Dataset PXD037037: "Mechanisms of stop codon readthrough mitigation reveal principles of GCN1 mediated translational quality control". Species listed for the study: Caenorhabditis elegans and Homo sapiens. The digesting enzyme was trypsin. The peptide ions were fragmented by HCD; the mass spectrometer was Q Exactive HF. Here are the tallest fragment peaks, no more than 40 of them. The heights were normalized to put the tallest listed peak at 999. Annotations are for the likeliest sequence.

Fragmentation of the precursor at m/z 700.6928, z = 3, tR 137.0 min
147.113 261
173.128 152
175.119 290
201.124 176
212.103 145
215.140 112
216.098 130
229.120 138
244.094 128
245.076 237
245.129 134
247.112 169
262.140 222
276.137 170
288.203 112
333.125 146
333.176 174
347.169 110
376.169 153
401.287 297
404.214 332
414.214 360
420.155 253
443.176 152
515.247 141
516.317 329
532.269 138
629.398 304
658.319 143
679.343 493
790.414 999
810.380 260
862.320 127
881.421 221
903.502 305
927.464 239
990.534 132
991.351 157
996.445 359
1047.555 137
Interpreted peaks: -
Top candidate: no peptide assigned
Neutral mass: 2099.057 Da